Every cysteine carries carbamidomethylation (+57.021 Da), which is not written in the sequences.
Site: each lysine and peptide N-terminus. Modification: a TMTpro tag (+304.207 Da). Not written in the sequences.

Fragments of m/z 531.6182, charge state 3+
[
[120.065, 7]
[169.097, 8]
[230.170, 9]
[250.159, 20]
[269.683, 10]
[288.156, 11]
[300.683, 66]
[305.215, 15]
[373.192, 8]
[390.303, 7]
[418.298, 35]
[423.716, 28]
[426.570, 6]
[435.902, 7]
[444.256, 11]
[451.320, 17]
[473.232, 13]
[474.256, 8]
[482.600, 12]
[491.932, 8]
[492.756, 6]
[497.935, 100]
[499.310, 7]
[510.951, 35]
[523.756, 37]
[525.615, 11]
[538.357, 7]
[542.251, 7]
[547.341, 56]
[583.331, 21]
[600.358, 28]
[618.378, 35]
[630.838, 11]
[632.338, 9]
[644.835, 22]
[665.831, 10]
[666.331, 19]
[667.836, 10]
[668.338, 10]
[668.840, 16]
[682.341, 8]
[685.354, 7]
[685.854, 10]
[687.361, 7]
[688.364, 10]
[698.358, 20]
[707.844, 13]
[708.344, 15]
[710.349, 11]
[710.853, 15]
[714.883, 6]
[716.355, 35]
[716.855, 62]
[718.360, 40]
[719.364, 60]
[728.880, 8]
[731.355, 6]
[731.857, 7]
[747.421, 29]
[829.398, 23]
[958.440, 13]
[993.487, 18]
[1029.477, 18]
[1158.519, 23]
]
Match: LEAEMDRRPAT (0.99)
PTMs: only the fixed ones; Elemental formula: C60[13C]7H114N18[15N]2O22S; Error: +0.9 ppm; Explained intensity: 45%; Organism: Mus musculus; Termini: one end was not made by the enzyme; Residues whose order the peaks leave open: M5-D6, P9-A10
Peak labels:
y5++: 300.683
b2: 547.341
y9++: 523.756
b3: 618.378
b1: 418.298
b4: 747.421
y7++: 423.716
y5: 600.358
y7-NH3: 829.398
y10-NH3: 1158.519
b8-NH3++: 644.835
y5-NH3: 583.331
y6-NH3: 698.358
b6: 993.487
y9-NH3: 1029.477
tag ion: 305.215
y8-NH3: 958.440
y4: 444.256
y3: 288.156
parent-H2O+++: 525.615
b10-NH3++: 728.880
internal-PA: 169.097
y1: 120.065
a1: 390.303

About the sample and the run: The sample material stems from Mus musculus. Recorded for this sample: material: cerebellum; tmt mix: wild type and Fmr1 knockout. Protein cleavage by trypsin. The fragmentation method was HCD, and the measurements were made on Orbitrap Eclipse.